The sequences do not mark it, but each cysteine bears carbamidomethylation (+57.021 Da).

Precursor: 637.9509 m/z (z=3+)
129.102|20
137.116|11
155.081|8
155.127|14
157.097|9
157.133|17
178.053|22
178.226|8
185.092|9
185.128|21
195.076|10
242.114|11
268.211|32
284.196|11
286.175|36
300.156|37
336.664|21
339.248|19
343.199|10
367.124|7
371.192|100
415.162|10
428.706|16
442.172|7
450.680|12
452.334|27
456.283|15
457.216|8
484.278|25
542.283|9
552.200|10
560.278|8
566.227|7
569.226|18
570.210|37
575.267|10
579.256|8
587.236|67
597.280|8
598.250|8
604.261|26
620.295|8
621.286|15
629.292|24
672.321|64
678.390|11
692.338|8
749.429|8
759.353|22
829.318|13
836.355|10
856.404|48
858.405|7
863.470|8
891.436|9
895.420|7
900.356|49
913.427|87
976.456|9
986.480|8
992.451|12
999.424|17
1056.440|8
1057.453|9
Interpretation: AEHM[Oxidation]ETNAVGPSPSSDTR[Label:13C(6)15N(4)] - 95%; AEH[Oxidation]METNAVGPSPSSDTR[Label:13C(6)15N(4)] - 5%
Mods: oxidation on M4 and a heavy SILAC label on R18; Calculated monoisotopic mass: 1910.8304 Da; Precursor error: +0.3 ppm; Explained intensity: 40%; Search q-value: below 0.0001; Protein match: Myosin phosphatase Rho-interacting protein (MPRIP, Q6WCQ1)
Fragment matches under the best match:
mz,ion
913.43,y9
672.32,y6
900.36,b8
856.40,y8
286.18,y2
759.35,y7
336.66,y6++
185.13,y1
999.42,b9
428.71,y8++
829.32,b7
450.68,b8++
992.45,b10-CH4SO
242.11,int(GPS)
836.36,b8-CH4SO
575.27,y5
415.16,b7++
457.22,y9++
1056.44,b10
895.42,y9-H2O
442.17,b8-NH3++

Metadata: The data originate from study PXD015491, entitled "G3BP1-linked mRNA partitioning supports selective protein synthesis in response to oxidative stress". The biological source of the sample is Homo sapiens. Proteins were cut into peptides with trypsin. Spectra from Orbitrap Fusion Lumos, fragmentation method HCD.